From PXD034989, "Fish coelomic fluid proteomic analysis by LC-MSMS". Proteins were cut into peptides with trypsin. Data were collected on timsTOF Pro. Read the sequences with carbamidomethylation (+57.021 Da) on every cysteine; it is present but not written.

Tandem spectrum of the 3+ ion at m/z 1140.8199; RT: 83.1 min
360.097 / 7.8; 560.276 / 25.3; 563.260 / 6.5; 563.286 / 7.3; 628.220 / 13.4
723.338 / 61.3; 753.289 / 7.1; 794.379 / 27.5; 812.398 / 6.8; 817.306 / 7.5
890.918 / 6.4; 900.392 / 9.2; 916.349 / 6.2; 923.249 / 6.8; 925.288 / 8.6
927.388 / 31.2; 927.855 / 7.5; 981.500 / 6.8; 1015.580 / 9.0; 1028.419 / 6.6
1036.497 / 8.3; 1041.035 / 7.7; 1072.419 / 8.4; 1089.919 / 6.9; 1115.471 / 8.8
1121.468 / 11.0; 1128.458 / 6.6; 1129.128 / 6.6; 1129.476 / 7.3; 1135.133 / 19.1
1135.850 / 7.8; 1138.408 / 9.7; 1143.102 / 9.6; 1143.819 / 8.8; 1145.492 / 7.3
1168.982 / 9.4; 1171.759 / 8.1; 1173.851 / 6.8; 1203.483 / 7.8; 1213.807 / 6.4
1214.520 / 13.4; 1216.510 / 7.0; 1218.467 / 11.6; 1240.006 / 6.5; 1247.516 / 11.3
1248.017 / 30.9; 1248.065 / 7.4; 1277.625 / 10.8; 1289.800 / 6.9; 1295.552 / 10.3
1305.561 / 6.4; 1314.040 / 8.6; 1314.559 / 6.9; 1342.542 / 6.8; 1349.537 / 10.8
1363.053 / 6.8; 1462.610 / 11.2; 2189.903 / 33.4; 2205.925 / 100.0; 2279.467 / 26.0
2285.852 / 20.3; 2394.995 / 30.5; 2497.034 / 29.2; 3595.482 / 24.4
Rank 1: FDYSDWLTGEPNDNGGNENCVELAYGAEQR (fairly confident)
Elemental formula: C145H206N40O55S; Error: +3.1 ppm; Intensity explained: 34%; Cleavages seen: 8 of 29; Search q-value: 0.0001; Order not fixed by the main ion series: F1-D5, W6-L7, G9-C20, E22-L23, G26-R30
Marked peaks: 560.276 -> y5 | 628.220 -> b5 | 723.338 -> y6 | 794.379 -> y7 | 927.388 -> b7 | 1028.419 -> b8 | 1036.497 -> y9 | 1135.133 -> precursor-NH3³⁺ | 1247.516 -> y23²⁺ | 1248.017 -> y23²⁺+i | 1295.552 -> y24-NH3²⁺ | 2189.903 -> y20-NH3 | 2285.852 -> b20